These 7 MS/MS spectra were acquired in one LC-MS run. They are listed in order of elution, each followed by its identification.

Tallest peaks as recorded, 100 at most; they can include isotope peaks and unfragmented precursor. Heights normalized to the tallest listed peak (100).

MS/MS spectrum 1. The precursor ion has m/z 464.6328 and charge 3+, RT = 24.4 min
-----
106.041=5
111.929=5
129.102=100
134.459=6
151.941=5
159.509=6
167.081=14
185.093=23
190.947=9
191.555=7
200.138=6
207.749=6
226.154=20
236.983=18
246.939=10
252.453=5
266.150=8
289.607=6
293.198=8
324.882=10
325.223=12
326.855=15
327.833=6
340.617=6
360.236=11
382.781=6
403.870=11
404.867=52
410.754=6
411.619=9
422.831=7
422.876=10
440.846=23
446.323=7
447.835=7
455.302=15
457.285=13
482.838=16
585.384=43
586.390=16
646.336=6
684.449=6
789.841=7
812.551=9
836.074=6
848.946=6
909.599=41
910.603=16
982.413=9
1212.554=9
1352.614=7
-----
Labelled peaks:
mz,ion
360.236,y3 +GRK
585.384,y5 +PK
293.198,y5^2+
684.449,y6 +V
812.551,y7 +K
909.599,y8 +P
455.302,y8^2+
200.138,b2 +AK
129.102,y1-18
325.223,int. VPK
586.390,y5 M+1
910.603,y8 M+1
Best hit: AKPSVPKVPKGRK
Match probability: 99%
Molecular formula: C63H114N20O15; Mass error: -0.5 ppm; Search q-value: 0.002

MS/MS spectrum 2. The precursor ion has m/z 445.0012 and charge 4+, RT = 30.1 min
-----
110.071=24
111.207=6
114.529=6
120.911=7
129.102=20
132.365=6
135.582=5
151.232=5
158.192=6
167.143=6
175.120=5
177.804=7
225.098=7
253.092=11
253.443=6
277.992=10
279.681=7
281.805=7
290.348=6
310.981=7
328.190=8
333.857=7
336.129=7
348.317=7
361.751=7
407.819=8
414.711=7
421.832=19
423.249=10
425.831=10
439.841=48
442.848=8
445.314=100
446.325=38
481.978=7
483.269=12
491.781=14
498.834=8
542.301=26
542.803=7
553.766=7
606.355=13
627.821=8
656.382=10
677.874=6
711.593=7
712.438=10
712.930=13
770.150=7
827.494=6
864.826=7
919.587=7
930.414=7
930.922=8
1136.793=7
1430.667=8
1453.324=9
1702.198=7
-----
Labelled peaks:
mz,ion
175.120,y1 +R
423.249,y7^2+
491.781,y8^2+ +H
328.190,y8^3+
542.301,y9^2+ +T
606.355,y10^2+ +K
712.438,y12^2+ +LV
827.494,y7-18
483.269,y8-17^2+
336.129,b3-18
110.071,imm H
542.803,y9^2+ M+1
Best hit: TDHLVKTHTRVSVQR
Match probability: 90%
Molecular formula: C75H129N27O23; Mass error: +0.1 ppm; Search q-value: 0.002

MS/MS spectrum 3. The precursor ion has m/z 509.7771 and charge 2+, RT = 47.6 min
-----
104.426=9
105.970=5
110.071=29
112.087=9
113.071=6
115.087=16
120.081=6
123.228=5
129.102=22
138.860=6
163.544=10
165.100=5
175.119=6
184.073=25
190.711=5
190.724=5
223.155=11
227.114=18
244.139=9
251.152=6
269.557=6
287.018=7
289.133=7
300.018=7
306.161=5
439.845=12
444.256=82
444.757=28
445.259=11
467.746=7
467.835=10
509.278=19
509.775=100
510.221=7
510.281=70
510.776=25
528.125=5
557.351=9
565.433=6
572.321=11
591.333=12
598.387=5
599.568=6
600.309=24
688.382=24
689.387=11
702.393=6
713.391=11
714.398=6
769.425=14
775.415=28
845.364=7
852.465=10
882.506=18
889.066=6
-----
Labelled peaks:
mz,ion
306.161,y2 +RM
591.333,y5 +TAL
688.382,y6 +P
775.415,y7 +S
244.139,b2 +SR
600.309,b6
713.391,b7 +L
289.133,y2-17
227.114,b2-17
852.465,b8-17
509.775,parent^2+
112.087,imm R-17
510.281,parent^2+ M+1
689.387,y6 M+1
714.398,b7 M+1
Best hit: SRSPTALRM
Match probability: 99%
Molecular formula: C41H75N15O13S; Mass error: +0.7 ppm; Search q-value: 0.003

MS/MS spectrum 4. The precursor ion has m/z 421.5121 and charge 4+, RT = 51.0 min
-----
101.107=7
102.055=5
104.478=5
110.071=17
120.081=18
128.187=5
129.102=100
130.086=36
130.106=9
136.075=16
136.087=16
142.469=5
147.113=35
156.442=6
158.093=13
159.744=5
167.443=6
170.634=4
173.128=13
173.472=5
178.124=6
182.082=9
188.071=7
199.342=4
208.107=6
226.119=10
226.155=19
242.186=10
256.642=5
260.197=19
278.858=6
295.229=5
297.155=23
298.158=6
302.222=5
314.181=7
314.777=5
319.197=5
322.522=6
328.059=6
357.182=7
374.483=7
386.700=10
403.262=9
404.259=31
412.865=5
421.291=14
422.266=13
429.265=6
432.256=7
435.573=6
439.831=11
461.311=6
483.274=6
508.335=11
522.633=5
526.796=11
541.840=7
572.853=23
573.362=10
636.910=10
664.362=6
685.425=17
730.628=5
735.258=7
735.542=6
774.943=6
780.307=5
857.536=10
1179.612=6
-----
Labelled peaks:
mz,ion
147.113,y1 +K
260.197,y2 +L
508.335,y9^2+
572.853,y10^2+ +E
636.910,y11^2+ +K
685.425,y12^2+ +P
314.181,b3 +KNA
129.102,y1-18
130.086,y1-17
242.186,y2-18
226.119,b2-17
297.155,b3-17
101.107,a1
102.055,imm E
130.106,y1-18 M+1
298.158,b3-17 M+1
Best hit: KNAPKEASRLKSILK
Match probability: 90%
Molecular formula: C74H135N23O21; Mass error: -0.6 ppm; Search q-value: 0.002

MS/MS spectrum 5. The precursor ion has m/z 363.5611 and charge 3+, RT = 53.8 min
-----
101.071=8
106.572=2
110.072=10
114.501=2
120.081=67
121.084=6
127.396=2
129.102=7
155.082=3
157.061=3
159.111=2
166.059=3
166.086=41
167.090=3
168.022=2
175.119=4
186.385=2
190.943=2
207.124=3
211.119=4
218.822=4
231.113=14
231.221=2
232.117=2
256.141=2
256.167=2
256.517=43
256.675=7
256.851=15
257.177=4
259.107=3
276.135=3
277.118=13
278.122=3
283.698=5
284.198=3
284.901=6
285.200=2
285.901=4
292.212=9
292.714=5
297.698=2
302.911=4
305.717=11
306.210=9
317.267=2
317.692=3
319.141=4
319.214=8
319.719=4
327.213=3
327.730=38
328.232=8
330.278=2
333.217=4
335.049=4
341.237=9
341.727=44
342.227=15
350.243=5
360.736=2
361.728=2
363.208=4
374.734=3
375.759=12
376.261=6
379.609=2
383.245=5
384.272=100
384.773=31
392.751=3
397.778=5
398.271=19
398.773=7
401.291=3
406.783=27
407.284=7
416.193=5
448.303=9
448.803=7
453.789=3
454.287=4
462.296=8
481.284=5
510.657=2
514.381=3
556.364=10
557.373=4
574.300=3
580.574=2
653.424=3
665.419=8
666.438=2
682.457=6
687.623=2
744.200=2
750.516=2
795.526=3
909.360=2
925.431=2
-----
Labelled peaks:
mz,ion
166.086,y1 +F
256.675,b4^2+
306.210,b5^2+ +V
682.457,b6 +A
341.727,b6^2+
795.526,b7 +I
398.271,b7^2+
462.296,b8^2+ +Q
276.135,y2-18
277.118,y2-17
211.119,b2-17
297.698,b5-17^2+
665.419,b6-17
333.217,b6-17^2+
453.789,b8-17^2+
284.198,int. VAI
327.213,int. RVA
384.272,int. KRV
101.071,imm Q
120.081,imm F
121.084,imm F M+1
167.090,y1 M+1
257.177,b4^2+ M+1
278.122,y2-17 M+1
342.227,b6^2+ M+1
398.773,b7^2+ M+1
454.287,b8-17^2+ M+1
Best hit: ARKRVAIQF
Match probability: 99%
Molecular formula: C49H85N17O11; Mass error: +0.0 ppm; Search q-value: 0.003

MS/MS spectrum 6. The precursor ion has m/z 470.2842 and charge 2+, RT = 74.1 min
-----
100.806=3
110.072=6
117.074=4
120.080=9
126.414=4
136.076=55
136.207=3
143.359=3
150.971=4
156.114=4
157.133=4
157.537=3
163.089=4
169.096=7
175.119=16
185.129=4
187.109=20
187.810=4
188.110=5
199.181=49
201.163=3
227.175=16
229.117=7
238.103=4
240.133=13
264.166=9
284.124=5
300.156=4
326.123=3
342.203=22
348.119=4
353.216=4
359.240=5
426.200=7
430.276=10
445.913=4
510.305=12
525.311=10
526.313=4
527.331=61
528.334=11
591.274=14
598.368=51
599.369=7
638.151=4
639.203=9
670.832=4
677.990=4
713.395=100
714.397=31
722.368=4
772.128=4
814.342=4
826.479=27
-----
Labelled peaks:
mz,ion
175.119,y1 +R
359.240,y3 +LA
430.276,y4 +A
527.331,y5 +P
264.166,y5^2+
713.395,y7 +EG
826.479,y8 +L
227.175,b2 +LL
510.305,y5-17
199.181,a2
157.133,int. AL-28
169.096,int. PA
185.129,int. AL
284.124,int. EGP
300.156,int. LEG
353.216,int. PALA
528.334,y5 M+1
714.397,y7 M+1
Best hit: LLEGPALAR
Match probability: 99%
Molecular formula: C42H74N12O12; Mass error: -1.1 ppm; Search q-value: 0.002

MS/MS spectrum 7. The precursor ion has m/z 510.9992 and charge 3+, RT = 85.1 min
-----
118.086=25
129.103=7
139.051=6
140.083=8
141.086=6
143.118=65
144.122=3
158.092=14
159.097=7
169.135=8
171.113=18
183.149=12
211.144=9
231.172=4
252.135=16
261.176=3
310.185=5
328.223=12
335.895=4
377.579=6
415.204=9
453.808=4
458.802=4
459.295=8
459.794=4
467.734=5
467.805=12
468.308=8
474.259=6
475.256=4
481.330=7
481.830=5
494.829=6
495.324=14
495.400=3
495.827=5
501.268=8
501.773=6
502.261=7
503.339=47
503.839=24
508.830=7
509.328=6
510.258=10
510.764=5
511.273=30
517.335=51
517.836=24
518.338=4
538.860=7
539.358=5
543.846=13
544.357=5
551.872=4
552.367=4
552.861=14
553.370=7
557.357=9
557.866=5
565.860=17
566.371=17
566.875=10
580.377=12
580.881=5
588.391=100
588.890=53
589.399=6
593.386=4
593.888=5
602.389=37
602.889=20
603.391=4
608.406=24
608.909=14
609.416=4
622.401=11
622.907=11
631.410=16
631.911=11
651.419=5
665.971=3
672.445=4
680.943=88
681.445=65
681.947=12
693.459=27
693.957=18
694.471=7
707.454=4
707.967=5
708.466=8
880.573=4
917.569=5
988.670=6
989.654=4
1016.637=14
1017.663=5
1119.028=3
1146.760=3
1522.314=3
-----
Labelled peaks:
mz,ion
118.086,y1 +V
231.172,y2 +L
328.223,y3 +P
880.573,y8
680.943,y12^2+
171.113,b2 +AV
495.324,b5 +PVK
651.419,b6 +R
552.861,b10^2+
602.389,b11^2+ +V
707.454,b13^2+ +PL
1146.760,y10-18
543.846,b10-18^2+
593.386,b11-18^2+
143.118,a2
509.328,int. RPRV
144.122,a2 M+1
593.888,b11-18^2+ M+1
602.889,b11^2+ M+1
603.391,b11^2+ M+2
681.445,y12^2+ M+1
681.947,y12^2+ M+2
Best hit: AVPVKRPRVTVPLV
Match probability: 98%
Molecular formula: C71H127N21O16; Mass error: -0.8 ppm; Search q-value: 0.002

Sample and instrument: The sample was obtained from Homo sapiens. Cell lysis, HLA class I capture with W6/32 or HLA-DR capture with L243 on Protein A Sepharose, acetic acid elution, MWCO filtration, C18 StageTip desalting; nanoLC-MS/MS on in-house C18 columns, Orbitrap Elite (patients) or Fusion Lumos (cell lines). The sample: material: peripheral blood mononuclear cells; clinical group: acute myeloid leukemia; extract: HLA-bound peptides (immunoprecipitation). The analysis was done without digesting the sample with a protease. Which fragmentation method? HCD.